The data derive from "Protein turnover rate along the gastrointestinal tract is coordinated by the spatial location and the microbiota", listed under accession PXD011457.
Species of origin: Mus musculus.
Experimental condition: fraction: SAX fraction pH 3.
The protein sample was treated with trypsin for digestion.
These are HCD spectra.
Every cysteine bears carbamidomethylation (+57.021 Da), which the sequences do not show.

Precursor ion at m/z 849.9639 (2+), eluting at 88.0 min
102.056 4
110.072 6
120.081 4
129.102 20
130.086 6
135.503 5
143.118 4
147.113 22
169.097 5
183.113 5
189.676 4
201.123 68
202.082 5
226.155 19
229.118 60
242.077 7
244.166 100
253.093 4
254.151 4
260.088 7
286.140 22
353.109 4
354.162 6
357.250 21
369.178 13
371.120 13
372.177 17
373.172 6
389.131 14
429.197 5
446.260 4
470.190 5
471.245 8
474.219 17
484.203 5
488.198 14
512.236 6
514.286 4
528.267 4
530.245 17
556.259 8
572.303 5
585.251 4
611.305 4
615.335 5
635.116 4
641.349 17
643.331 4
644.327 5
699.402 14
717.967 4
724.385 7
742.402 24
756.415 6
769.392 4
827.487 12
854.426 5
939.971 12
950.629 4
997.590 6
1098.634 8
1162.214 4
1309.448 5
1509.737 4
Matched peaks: 147.113 is y1 +K | 244.166 is y2 +P | 357.250 is y3 +I | 827.487 is y7 | 997.590 is y9 +GI | 1098.634 is y10 +T | 229.118 is b2 +VE | 286.140 is b3 +G | 373.172 is b4 +S | 488.198 is b5 +D | 129.102 is y1-18 | 130.086 is y1-17 | 226.155 is y2-18 | 470.190 is b5-18 | 854.426 is b9-18 | 201.123 is a2 | 242.077 is internal GSD-18 | 260.088 is internal GSD | 372.177 is internal IEE | 389.131 is internal EGSD | 429.197 is internal GIEE | 471.245 is internal EEIV | 102.056 is imm. E
Candidate sequences:
1. VEGSDITGIEEIVIPK 0.99
Chemical formula: C75H127N17O27; Error: +2.7 ppm; Species: Mus musculus; Neutral mass: 1697.913 Da; Stretches of unproven order: V1-E2, G8-I9, E10-V13